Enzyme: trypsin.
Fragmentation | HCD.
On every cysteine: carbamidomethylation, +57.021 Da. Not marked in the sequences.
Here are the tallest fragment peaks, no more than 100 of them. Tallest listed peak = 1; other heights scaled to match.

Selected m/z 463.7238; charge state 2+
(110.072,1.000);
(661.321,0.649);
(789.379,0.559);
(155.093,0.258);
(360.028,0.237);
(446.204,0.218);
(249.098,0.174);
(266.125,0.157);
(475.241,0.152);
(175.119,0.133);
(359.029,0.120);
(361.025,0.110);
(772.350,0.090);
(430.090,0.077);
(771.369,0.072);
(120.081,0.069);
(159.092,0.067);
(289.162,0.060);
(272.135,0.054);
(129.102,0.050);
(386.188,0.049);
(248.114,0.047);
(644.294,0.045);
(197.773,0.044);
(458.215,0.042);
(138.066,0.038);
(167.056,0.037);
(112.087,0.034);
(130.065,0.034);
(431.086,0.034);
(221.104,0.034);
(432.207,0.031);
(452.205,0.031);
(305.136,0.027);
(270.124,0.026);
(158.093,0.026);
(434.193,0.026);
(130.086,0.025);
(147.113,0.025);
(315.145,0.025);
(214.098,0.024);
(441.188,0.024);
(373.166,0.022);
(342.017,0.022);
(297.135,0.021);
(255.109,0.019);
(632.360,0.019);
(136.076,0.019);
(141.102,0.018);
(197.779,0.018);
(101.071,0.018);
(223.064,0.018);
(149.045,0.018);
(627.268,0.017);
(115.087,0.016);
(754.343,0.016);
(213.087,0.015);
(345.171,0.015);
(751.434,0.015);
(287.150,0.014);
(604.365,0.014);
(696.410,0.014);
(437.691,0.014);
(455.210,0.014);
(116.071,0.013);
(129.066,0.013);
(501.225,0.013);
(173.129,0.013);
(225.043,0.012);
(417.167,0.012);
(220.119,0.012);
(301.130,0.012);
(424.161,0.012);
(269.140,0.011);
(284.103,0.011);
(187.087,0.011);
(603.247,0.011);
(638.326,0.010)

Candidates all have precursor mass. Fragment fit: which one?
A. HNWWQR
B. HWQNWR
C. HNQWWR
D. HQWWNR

D: HQWWNR.

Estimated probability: 0.99
Matched peaks: {"imm Q": 101.071, "imm H": 110.072, "imm R-NH3": 112.087, "y1-NH3": 158.093, "imm W": 159.092, "y1": 175.119, "b2-H2O": 248.114, "b2-NH3": 249.098, "b2": 266.125, "y2-NH3": 272.135, "internal QW-CO": 287.150, "y2": 289.162, "internal WN": 301.130, "internal QW": 315.145, "internal WW-CO": 345.171, "internal WW": 373.166, "b3-H2O": 434.193, "b3": 452.205, "p-NH3++": 455.210, "y3-NH3": 458.215, "y3": 475.241, "internal QWW": 501.225, "y4-NH3": 644.294, "y4": 661.321, "y5-NH3": 772.350, "y5": 789.379}